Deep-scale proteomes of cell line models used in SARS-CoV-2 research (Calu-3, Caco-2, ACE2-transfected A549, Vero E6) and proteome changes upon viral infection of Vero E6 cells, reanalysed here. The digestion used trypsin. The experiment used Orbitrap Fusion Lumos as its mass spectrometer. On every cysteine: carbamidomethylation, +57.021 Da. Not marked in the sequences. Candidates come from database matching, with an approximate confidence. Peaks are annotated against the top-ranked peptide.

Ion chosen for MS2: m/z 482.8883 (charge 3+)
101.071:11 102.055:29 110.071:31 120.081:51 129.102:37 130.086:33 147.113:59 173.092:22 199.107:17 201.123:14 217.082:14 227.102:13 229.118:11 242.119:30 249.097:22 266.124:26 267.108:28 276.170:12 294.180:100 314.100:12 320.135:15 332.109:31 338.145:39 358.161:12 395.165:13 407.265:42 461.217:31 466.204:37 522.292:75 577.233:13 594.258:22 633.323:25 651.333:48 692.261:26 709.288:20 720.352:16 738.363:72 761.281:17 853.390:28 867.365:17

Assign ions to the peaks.
147.113  y1
294.180  y2
407.265  y3
522.292  y4
651.333  y5
738.363  y6
853.390  y7
338.145  b3
466.204  b4
594.258  b5
709.288  b6
129.102  y1-18
130.086  y1-17
276.170  y2-18
633.323  y5-18
720.352  y6-18
320.135  b3-18
692.261  b6-17
173.092  a2
201.123  int(DL-28)
217.082  int(SE)
229.118  int(DL)
249.097  int(EH-18)
266.124  int(HQ)
267.108  int(EH)
314.100  int(DSE-18)
332.109  int(DSE)
358.161  int(EDL)
395.165  int(EHQ)
101.071  immonium Q
102.055  immonium E
110.071  immonium H
120.081  immonium F

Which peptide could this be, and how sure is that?
AEHQQDSEDLFK, secure, 99%

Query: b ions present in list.
b3, b4, b5 and b6.